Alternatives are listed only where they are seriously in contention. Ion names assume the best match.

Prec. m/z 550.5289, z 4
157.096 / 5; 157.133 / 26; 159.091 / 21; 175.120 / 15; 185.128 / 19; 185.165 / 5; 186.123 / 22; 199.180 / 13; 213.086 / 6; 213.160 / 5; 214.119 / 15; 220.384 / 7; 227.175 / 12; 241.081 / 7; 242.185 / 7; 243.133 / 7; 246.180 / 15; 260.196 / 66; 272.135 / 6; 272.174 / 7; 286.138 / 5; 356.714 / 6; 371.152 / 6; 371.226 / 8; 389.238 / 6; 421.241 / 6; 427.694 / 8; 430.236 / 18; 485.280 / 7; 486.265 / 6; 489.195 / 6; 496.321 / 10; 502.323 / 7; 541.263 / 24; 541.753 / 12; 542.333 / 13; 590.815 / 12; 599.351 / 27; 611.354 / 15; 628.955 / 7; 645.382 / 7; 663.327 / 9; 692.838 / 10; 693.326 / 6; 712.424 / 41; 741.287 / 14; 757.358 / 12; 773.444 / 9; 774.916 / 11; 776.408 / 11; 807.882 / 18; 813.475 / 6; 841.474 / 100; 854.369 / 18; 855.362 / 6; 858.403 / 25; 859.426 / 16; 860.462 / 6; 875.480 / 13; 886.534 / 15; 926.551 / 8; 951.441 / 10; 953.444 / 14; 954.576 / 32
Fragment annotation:
y1	175.120
y12++	692.838
y13++	757.358
y14++	807.882
y15++	858.403
y16++	951.441
b2	185.128
b15++	859.426
a2	157.133
imm. W	159.091
Candidates, best first:
1) IAIWTTECENREAVTHIGR: probable
Mods: none
Chemical formula: C94H151N29O30S
Theoretical neutral mass: 2198.0902 Da
Backbone bonds with an ion: 8 of 18
Protein: Eukaryotic translation initiation factor 4E (EIF4E, P06730)
Residues: 163-181
Species: Homo sapiens
Neutral mass: 2198.086 Da
Order taken from the database: I1-A2, C8-T15, H16-G18

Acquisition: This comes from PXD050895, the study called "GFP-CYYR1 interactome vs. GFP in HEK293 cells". The sample analysed here came from Homo sapiens. Recorded for this sample: strain: HEK293; material: cell lysate; extract: GFP-Trap affinity pull-down. Enzymatic digestion was performed using trypsin. Acquired on Q Exactive HF-X with HCD.